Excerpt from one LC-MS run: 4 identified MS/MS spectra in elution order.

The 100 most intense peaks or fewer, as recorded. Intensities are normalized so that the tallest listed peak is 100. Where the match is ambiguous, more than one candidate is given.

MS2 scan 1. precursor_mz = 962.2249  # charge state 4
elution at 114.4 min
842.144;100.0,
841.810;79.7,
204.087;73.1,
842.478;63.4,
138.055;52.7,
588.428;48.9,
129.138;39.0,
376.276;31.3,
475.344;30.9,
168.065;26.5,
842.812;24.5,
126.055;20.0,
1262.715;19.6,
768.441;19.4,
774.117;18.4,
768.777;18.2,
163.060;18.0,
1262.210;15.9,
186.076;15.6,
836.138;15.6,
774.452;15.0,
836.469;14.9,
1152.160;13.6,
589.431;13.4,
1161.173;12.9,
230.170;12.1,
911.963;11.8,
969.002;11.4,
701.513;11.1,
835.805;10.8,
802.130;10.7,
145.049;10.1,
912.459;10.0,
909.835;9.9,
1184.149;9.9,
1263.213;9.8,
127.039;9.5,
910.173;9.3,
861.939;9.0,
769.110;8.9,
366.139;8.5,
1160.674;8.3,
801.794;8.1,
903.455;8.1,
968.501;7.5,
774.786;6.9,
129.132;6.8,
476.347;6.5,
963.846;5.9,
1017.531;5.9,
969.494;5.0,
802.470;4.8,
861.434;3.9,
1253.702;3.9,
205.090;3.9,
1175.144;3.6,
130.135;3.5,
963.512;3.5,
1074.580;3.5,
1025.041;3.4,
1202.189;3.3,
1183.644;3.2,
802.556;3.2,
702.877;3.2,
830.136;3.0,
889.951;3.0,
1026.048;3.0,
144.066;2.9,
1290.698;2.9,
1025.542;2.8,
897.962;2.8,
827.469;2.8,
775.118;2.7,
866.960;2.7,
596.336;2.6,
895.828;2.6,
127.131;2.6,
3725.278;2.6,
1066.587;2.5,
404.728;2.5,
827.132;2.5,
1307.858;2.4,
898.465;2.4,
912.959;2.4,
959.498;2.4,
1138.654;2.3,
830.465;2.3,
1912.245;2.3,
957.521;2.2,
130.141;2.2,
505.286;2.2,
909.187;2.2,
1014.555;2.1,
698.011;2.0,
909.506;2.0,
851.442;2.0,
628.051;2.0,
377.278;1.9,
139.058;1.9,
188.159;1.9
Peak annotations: 376.276: y1+ +K[TMT6plex] | 475.344: y2+ +V | 588.428: y3+ +L | 701.513: y4+ +I | 802.556: y5+ +T | 404.728: b5++ | 1290.698: b10+ | 702.877: b11++ +N | 866.960: b14++ +NTI | 138.055: HexNAc fragment oxonium | 144.066: HexNAc fragment oxonium | 168.065: HexNAc-2H2O oxonium | 186.076: HexNAc-H2O oxonium | 204.087: HexNAc oxonium | 366.139: HexHexNAc oxonium | 774.117: Y0+++ | 841.810: Y1+++ | 909.506: Y2+++ | 1017.531: Y4+++ | 1160.674: Y0++ | 1262.210: Y1++ | 230.170: intact tag | 127.131: reporter | 129.132: reporter | 129.138: reporter | 130.135: reporter | 130.141: reporter | 139.058: HexNAc fragment oxonium 13C | 205.090: HexNAc oxonium 13C | 377.278: y1+ 13C | 476.347: y2+ 13C | 589.431: y3+ 13C | 774.452: Y0+++ 13C | 774.786: Y0+++ 13C2 | 775.118: Y0+++ 13C3 | 842.144: Y1+++ 13C | 842.478: Y1+++ 13C2 | 842.812: Y1+++ 13C3 | 1161.173: Y0++ 13C | 1262.715: Y1++ 13C | 1263.213: Y1++ 13C2
Possible identities:
#1 [TMT6plex]-YTGTRPSNLANNTILVK[TMT6plex] carrying about 1525 Da of N-glycan of unsettled composition, taking the precursor as the M+1 isotope peak 90%
Neutral mass: 3844.870 Da

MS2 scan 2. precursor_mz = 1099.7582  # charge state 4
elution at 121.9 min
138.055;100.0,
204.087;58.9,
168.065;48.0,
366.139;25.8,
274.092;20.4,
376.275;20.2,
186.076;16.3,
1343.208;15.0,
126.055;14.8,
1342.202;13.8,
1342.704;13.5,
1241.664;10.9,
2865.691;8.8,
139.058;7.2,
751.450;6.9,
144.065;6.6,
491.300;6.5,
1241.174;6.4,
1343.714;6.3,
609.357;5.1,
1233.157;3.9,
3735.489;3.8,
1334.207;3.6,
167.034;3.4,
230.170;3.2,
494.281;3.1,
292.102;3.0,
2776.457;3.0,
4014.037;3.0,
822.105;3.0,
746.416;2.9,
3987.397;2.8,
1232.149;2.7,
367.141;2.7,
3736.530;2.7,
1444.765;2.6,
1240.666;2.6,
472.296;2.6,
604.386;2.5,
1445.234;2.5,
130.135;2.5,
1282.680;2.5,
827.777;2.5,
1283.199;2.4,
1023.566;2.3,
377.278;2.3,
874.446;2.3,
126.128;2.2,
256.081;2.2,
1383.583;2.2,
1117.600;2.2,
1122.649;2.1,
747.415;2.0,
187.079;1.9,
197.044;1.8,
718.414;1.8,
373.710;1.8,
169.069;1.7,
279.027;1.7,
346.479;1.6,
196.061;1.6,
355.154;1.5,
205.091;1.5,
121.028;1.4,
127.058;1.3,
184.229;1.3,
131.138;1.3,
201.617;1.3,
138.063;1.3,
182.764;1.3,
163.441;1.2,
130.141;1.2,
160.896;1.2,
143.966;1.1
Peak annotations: 376.275: y1+ +K[TMT6plex] | 491.300: y2+ +D | 604.386: y3+ +L | 751.450: y4+ +F | 1023.566: y7+ +SNA | 472.296: b2+ +[TMT6plex]-EL | 609.357: b3+ +H | 746.416: b4+ +H | 373.710: b4++ | 494.281: b6++ +LQ | 718.414: a4+ | 138.055: HexNAc fragment oxonium | 144.065: HexNAc fragment oxonium | 168.065: HexNAc-2H2O oxonium | 186.076: HexNAc-H2O oxonium | 204.087: HexNAc oxonium | 274.092: NeuAc-H2O oxonium | 292.102: NeuAc oxonium | 366.139: HexHexNAc oxonium | 1240.666: Y0++ | 1342.202: Y1++ | 230.170: intact tag | 126.128: reporter | 130.135: reporter | 130.141: reporter | 131.138: reporter | 139.058: HexNAc fragment oxonium 13C | 169.069: HexNAc-2H2O oxonium 13C | 187.079: HexNAc-H2O oxonium 13C | 205.091: HexNAc oxonium 13C | 367.141: HexHexNAc oxonium 13C | 377.278: y1+ 13C | 747.415: b4+ 13C | 1241.174: Y0++ 13C | 1342.704: Y1++ 13C | 1343.208: Y1++ 13C2 | 1343.714: Y1++ 13C3
Possible identities:
#1 [TMT6plex]-ELHHLQEQN[Glycan:HexNAc4Hex5NeuAc1]VSNAFLDK[TMT6plex] isolated at M+2 90%
Mods: a TMT 6/10/11-plex tag on the N-terminus, an N-glycan of composition HexNAc4Hex5NeuAc1 on N9 and a TMT 6/10/11-plex tag on K17
Share of listed intensity explained: 79%
Neutral mass: 4395.004 Da (M+2 peak)
Order taken from the database: E1-L2, L5-Q6, E7-V10, S11-A13

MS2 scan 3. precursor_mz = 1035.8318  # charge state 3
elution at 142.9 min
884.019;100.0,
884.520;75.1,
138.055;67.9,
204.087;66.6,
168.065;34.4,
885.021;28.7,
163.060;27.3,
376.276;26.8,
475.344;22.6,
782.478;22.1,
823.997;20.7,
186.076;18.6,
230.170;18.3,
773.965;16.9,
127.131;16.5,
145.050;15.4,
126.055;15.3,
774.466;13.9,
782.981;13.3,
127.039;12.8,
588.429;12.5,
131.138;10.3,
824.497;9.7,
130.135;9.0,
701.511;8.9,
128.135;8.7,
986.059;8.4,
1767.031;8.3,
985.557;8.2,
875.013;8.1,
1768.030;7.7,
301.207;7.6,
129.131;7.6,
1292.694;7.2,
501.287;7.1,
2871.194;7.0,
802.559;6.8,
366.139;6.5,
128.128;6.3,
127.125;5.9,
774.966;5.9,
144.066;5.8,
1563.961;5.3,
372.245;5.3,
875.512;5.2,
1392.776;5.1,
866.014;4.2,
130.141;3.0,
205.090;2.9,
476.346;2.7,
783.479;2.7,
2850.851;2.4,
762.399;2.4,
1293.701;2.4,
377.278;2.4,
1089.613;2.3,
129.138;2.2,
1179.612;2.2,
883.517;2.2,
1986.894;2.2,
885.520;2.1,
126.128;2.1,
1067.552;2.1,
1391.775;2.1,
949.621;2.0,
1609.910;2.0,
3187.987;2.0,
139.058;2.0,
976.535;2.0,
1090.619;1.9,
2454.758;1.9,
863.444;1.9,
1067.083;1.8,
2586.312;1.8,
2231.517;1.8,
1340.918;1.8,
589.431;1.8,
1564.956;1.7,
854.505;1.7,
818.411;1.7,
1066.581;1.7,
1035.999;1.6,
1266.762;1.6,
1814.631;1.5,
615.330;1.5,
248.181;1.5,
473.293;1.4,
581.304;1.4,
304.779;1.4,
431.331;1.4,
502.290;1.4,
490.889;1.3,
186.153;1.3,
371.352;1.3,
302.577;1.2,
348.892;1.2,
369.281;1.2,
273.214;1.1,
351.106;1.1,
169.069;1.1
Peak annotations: 376.276: y1+ +K[TMT6plex] | 475.344: y2+ +V | 588.429: y3+ +L | 701.511: y4+ +L | 802.559: y5+ +T | 949.621: y6+ +F | 301.207: b1+ +[TMT6plex]-A | 372.245: b2+ +A | 501.287: b3+ +E | 615.330: b4+ +N | 762.399: b5+ +F | 863.444: b6+ +T | 976.535: b7+ +L | 1089.613: b8+ +L | 273.214: a1+ | 473.293: a3+ | 138.055: HexNAc fragment oxonium | 144.066: HexNAc fragment oxonium | 168.065: HexNAc-2H2O oxonium | 186.076: HexNAc-H2O oxonium | 204.087: HexNAc oxonium | 366.139: HexHexNAc oxonium | 782.478: Y0++ | 884.019: Y1++ | 985.557: Y2++ | 1066.581: Y3++ | 1563.961: Y0+ | 1767.031: Y1+ | 230.170: intact tag | 126.128: reporter | 127.125: reporter | 127.131: reporter | 128.128: reporter | 128.135: reporter | 129.131: reporter | 129.138: reporter | 130.135: reporter | 130.141: reporter | 131.138: reporter | 139.058: HexNAc fragment oxonium 13C | 169.069: HexNAc-2H2O oxonium 13C | 205.090: HexNAc oxonium 13C | 377.278: y1+ 13C | 476.346: y2+ 13C | 502.290: b3+ 13C | 589.431: y3+ 13C | 782.981: Y0++ 13C | 783.479: Y0++ 13C2 | 884.520: Y1++ 13C | 885.021: Y1++ 13C2 | 885.520: Y1++ 13C3 | 986.059: Y2++ 13C | 1067.083: Y3++ 13C | 1090.619: b8+ 13C | 1564.956: Y0+ 13C | 1768.030: Y1+ 13C
Possible identities:
#1 [TMT6plex]-AAEN[Glycan:HexNAc2Hex7]FTLLVK[TMT6plex] isolated at M+1 90%
Mods: a TMT 6/10/11-plex tag on the N-terminus, an N-glycan of composition HexNAc2Hex7 on N4 and a TMT 6/10/11-plex tag on K10
Share of listed intensity explained: 76%
Neutral mass: 3104.474 Da (M+1 peak)
Order taken from the database: none

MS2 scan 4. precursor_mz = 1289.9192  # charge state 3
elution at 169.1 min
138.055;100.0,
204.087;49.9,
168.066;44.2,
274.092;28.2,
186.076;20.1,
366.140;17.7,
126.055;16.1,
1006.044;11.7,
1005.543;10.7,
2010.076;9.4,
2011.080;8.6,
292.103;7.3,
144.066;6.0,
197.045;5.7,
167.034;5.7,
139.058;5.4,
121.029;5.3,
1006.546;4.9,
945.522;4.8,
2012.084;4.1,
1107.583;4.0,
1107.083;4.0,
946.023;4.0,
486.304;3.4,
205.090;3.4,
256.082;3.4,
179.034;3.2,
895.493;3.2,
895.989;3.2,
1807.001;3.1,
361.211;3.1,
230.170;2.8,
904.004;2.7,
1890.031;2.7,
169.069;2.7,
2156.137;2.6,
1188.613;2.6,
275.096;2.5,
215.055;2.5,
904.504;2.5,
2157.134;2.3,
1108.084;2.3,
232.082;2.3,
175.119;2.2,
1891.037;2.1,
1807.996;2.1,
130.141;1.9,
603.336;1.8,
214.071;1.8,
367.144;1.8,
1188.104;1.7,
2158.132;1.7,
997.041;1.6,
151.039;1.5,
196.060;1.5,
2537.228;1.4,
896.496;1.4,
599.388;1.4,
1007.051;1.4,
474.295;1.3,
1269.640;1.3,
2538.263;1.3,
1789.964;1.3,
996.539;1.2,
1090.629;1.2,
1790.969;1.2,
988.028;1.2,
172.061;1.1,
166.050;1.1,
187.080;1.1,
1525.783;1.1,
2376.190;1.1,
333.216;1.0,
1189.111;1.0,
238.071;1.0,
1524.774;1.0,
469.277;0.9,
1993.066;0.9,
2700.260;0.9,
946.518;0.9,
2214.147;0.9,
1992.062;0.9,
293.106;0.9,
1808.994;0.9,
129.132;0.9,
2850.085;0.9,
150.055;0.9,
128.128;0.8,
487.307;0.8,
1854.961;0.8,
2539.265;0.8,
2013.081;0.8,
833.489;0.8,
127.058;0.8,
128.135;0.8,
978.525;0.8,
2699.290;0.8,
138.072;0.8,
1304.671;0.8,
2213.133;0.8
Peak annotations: 175.119: y1+ +R | 486.304: y4+ +PTL | 599.388: y5+ +L | 1090.629: y10+ | 361.211: b1+ +[TMT6plex]-M | 474.295: b2+ +I | 603.336: b3+ +E | 333.216: a1+ | 138.055: HexNAc fragment oxonium | 144.066: HexNAc fragment oxonium | 168.066: HexNAc-2H2O oxonium | 186.076: HexNAc-H2O oxonium | 204.087: HexNAc oxonium | 274.092: NeuAc-H2O oxonium | 292.103: NeuAc oxonium | 366.140: HexHexNAc oxonium | 904.004: Y0++ | 1005.543: Y1++ | 1107.083: Y2++ | 1188.104: Y3++ | 1807.001: Y0+ | 2010.076: Y1+ | 2156.137: Y1+Fuc+ | 230.170: intact tag | 128.128: reporter | 128.135: reporter | 129.132: reporter | 130.141: reporter | 139.058: HexNAc fragment oxonium 13C | 169.069: HexNAc-2H2O oxonium 13C | 187.080: HexNAc-H2O oxonium 13C | 205.090: HexNAc oxonium 13C | 275.096: NeuAc-H2O oxonium 13C | 293.106: NeuAc oxonium 13C | 367.144: HexHexNAc oxonium 13C | 487.307: y4+ 13C | 904.504: Y0++ 13C | 1006.044: Y1++ 13C | 1006.546: Y1++ 13C2 | 1007.051: Y1++ 13C3 | 1107.583: Y2++ 13C | 1108.084: Y2++ 13C2 | 1188.613: Y3++ 13C | 1189.111: Y3++ 13C2 | 1807.996: Y0+ 13C | 1808.994: Y0+ 13C2 | 2011.080: Y1+ 13C | 2012.084: Y1+ 13C2 | 2013.081: Y1+ 13C3 | 2157.134: Y1+Fuc+ 13C | 2158.132: Y1+Fuc+ 13C2
Possible identities:
#1 [TMT6plex]-MIEN[Glycan:HexNAc4Hex5Fuc1NeuAc1]GSLSFLPTLR isolated at M+1 90%
Mods: a TMT 6/10/11-plex tag on the N-terminus and an N-glycan of composition HexNAc4Hex5Fuc1NeuAc1 on N4
Share of listed intensity explained: 80%
Neutral mass: 3866.736 Da (M+1 peak)
Order taken from the database: G5-F9, P11-L13

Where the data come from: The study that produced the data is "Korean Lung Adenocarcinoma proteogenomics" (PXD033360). Sample: Homo sapiens. The sample: material: lung tissue; clinical group: never-smoker lung adenocarcinoma without EGFR or ALK alteration; extract: tryptic peptides, high-pH reversed-phase fraction, global proteome; fraction: 6. The peptides result from digestion with trypsin. Instrument used: Q Exactive. Fragmentation used: HCD.